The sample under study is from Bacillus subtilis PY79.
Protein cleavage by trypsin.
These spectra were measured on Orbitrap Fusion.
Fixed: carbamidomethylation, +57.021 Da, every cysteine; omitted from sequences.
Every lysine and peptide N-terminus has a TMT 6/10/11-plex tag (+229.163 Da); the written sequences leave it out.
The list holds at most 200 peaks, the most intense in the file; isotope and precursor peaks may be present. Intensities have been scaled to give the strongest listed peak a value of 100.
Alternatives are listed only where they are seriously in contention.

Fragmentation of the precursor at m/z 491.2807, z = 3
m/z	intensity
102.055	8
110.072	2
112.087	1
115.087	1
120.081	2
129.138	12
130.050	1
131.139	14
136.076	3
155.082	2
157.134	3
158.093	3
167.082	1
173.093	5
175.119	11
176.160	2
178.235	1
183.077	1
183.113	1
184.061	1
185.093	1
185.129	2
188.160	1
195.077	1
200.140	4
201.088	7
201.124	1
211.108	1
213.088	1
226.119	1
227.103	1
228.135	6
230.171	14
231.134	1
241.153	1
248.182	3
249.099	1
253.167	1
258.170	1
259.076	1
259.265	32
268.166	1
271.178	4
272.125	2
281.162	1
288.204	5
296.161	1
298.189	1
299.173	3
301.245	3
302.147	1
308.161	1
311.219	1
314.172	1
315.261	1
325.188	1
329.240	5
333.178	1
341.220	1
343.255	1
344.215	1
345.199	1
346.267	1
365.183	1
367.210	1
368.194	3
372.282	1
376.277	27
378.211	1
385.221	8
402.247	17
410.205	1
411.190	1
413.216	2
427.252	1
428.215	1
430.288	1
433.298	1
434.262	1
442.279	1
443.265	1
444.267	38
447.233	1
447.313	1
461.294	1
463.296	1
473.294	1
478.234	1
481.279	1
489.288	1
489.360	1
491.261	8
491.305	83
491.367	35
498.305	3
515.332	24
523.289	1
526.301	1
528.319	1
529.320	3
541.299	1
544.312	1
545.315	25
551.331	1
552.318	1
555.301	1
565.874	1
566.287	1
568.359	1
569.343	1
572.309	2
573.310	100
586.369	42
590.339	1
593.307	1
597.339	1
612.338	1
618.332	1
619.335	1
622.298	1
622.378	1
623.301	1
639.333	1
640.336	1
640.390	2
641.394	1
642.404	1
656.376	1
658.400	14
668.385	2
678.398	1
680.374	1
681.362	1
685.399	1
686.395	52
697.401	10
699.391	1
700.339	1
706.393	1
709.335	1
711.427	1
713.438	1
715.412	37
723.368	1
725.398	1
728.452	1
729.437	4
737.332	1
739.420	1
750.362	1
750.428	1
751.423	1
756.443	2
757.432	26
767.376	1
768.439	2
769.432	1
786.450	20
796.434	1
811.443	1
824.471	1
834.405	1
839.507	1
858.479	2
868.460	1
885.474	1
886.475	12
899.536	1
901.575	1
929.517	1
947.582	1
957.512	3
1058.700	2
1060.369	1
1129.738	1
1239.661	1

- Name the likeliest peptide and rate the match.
  * VDELAEALNLR [99%]

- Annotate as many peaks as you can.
  102.06 [imm E], 112.09 [imm R-NH3], 129.14 [tag reporter], 131.14 [tag reporter], 157.13 [int LA-CO], 158.09 [y(1)-NH3], 173.09 [int AE-CO], 175.12 [y(1)], 183.08 [int AE-H2O], 185.13 [int LA], 200.14 [int LN-CO], 201.09 [int AE], 228.14 [int LN], 230.17 [cleaved tag], 258.17 [y(4) 2+], 271.18 [y(2)-NH3], 272.13 [int AEA], 288.20 [y(2)], 296.16 [int ELA-H2O], 299.17 [int ALN], 301.25 [a(1)], 314.17 [int ELA], 329.24 [b(1)], 341.22 [int LNL], 385.22 [y(3)-NH3], 402.25 [y(3)], 428.22 [int EALN], 444.27 [b(2)], 498.31 [y(4)-NH3], 515.33 [y(4)], 545.32 [a(3)], 555.30 [b(3)-H2O], 569.34 [y(5)-NH3], 572.31 [y(10) 2+], 573.31 [b(3)], 586.37 [y(5)], 658.40 [a(4)], 668.39 [b(4)-H2O], 686.40 [b(4)], 697.40 [y(6)-H2O], 715.41 [y(6)], 729.44 [a(5)], 739.42 [b(5)-H2O], 757.43 [b(5)], 768.44 [y(7)-H2O], 786.45 [y(7)], 858.48 [a(6)], 868.46 [b(6)-H2O], 886.48 [b(6)], 899.54 [y(8)], 929.52 [a(7)], 957.51 [b(7)]

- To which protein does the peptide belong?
  DEAD-box ATP-dependent RNA helicase CshA (cshA, P96614), residues 254 to 264.

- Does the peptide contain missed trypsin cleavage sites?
  Count: 0.

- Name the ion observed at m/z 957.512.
  What appears at m/z 957.512 is b(7), namely the first 7 residues (VDELAEA), charge 1+.